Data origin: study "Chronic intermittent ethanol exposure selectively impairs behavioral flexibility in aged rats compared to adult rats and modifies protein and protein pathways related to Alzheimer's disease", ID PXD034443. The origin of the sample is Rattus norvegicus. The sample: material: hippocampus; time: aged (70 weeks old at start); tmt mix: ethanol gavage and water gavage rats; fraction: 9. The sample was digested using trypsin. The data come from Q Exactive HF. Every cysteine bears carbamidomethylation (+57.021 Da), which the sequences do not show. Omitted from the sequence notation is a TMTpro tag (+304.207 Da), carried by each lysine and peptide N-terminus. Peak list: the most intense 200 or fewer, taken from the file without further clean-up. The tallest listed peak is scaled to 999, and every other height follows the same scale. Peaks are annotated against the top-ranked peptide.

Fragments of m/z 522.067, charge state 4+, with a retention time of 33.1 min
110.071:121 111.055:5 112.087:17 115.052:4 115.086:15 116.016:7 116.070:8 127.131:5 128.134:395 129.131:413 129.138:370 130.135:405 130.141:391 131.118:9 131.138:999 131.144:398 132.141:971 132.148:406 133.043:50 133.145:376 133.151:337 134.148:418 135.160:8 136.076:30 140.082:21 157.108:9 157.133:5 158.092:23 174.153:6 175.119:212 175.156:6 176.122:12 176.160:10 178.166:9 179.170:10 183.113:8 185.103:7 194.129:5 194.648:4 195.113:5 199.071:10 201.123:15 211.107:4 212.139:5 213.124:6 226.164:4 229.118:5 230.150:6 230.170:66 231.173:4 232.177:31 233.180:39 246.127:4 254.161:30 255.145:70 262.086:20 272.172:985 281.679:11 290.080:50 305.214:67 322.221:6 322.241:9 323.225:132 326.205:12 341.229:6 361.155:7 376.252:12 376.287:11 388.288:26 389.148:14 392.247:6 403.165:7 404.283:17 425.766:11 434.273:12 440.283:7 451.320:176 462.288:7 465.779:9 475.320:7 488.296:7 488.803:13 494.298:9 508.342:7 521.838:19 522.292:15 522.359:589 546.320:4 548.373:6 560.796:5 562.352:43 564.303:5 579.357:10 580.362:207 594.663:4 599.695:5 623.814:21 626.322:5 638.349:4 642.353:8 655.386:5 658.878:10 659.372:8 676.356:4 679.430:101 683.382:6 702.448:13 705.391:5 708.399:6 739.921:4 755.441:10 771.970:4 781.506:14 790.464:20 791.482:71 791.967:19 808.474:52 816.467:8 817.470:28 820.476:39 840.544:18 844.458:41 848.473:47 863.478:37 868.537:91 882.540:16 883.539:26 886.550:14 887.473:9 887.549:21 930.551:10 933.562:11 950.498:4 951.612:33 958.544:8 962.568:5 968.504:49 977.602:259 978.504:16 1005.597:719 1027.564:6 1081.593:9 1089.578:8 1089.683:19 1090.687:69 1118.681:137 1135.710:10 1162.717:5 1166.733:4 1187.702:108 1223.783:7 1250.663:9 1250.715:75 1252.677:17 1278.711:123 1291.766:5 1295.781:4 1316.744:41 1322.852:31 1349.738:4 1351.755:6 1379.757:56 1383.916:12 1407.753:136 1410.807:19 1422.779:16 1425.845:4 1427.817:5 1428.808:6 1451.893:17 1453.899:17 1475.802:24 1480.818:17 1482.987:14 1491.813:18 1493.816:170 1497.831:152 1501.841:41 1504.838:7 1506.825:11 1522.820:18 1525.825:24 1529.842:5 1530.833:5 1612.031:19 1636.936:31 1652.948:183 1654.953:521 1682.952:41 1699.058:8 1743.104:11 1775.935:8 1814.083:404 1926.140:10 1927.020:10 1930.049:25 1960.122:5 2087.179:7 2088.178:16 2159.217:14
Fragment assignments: 175.12 [y1] | 272.17 [y2] | 404.28 [b1] | 951.61 [b3] | 1383.92 [b4] | 1482.99 [b5] | 1612.03 [b6] | 1699.06 [b7] | 1814.08 [b8] | 157.11 [y1-H2O] | 158.09 [y1-NH3] | 254.16 [y2-H2O] | 255.15 [y2-NH3] | 376.29 [a1] | 112.09 [imm(R-NH3)] | 305.21 [cleaved tag] | 127.13 [reporter ion] | 128.13 [reporter ion] | 129.13 [reporter ion] | 129.14 [reporter ion] | 130.14 [reporter ion] | 130.14 [reporter ion] | 131.14 [reporter ion] | 131.14 [reporter ion] | 132.14 [reporter ion] | 132.15 [reporter ion] | 133.15 [reporter ion] | 133.15 [reporter ion] | 134.15 [reporter ion] | 135.16 [reporter ion] | 176.12 [y1 iso1]
Candidate peptides:
1. VKDKVESDPR | 99%
Mods: only the fixed ones
Formula: C73[13C]21H160N18[15N]6O27
Bonds covered: 8 of 9
Taxon: Rattus norvegicus
Residues the ladder does not order: K2-D3